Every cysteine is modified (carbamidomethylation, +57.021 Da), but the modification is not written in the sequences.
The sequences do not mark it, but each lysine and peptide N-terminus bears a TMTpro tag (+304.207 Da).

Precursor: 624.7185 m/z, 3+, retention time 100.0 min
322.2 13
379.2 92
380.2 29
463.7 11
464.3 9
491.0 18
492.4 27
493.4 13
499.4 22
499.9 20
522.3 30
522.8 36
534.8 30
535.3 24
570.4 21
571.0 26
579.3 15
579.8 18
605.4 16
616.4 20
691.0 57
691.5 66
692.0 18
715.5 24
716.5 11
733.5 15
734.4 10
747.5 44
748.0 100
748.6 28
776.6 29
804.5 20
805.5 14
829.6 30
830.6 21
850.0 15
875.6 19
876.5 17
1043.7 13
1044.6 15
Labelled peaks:
- y2 +FR, 322.2
- y3 +G, 379.2
- y4 +L, 492.4
- y5 +I, 605.4
- y6 +Q, 733.5
- y7 +A, 804.5
- y8 +A, 875.6
- y10 +PA, 1043.7
- y10²⁺, 522.3
- y11²⁺ +N, 579.3
- b3 +VVL, 616.4
- b4 +V, 715.5
- b5 +N, 829.6
- b7²⁺ +PA, 499.4
- b8²⁺ +A, 534.8
- b9²⁺ +A, 570.4
- b11²⁺ +QI, 691.0
- b12²⁺ +L, 747.5
- y3 isotope, 380.2
- b4 isotope, 716.5
- b5 isotope, 830.6
Candidates: {"VVLVNPAAAQILGFR": "99%"}
Modifications: only the fixed ones
Chemical formula: C81[13C]7H147N21[15N]2O21
Calculated mass: 1871.1317 Da
Error: +1.0 ppm
Share of listed intensity explained: 54%
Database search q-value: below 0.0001
Measured neutral mass: 1871.134 Da

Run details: Origin (species): Streptomyces formicae. The digestion used trypsin. Mass spectrometer Orbitrap Eclipse, fragmentation CID. Low-resolution MS/MS; allow 0.5 m/z on fragment masses.